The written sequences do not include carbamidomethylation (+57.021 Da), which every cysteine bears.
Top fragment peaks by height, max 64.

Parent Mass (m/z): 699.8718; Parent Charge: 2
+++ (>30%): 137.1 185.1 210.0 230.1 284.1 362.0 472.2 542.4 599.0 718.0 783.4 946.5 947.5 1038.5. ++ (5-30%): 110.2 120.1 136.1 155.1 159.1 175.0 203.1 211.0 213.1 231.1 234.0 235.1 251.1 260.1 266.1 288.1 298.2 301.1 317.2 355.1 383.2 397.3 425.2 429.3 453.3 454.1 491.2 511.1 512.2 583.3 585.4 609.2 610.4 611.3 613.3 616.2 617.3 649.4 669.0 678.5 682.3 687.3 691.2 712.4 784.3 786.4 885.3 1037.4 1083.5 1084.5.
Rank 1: TTLHYAVSELEK(+8) (prob. 99%)
Error: +0.6 ppm | Intensity explained: 49% | From protein: Xanthine phosphoribosyltransferase 1 (XPT1, P47165) | Location: 121-132 | Order taken from the database: S8-E9
Ion assignments: 136.1 = Imm-Y | 137.1 = y1-H2O+ | 155.1 = y1+ | 175.0 = a2+ | 185.1 = b2-H2O+ | 203.1 = b2+ | 266.1 = y2-H2O+ | 284.1 = y2+ | 288.1 = a3+ | 298.2 = b3-H2O+ | 397.3 = y3+ | 425.2 = a4+ | 453.3 = b4+ | 542.4 = y9++ | 599.0 = y10++ | 613.3 = y5+ | 616.2 = b5+ | 649.4 = y11++ | 687.3 = b6+ | 712.4 = y6+ | 783.4 = y7+ | 784.3 = y7+ 13C | 786.4 = b7+ | 946.5 = y8+ | 947.5 = y8+ 13C | 1083.5 = y9+ | 1084.5 = y9+ 13C

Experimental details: The sample is from Saccharomyces cerevisiae. Chromatin pellets in 8 M urea, reduced/alkylated, Benzonase plus LysC then trypsin digestion, C18 desalting; 50 cm C18 nano-LC (nLC1000) on Orbitrap Fusion, HCD/EThcD fragmentation, ion-trap MS/MS, SILAC quantification. Conditions of this sample: material: chromatin fraction. Peptides were generated by digestion with trypsin. Precursors were fragmented using HCD; instrument: Orbitrap Fusion. Low-resolution MS/MS; allow 0.5 m/z on fragment masses.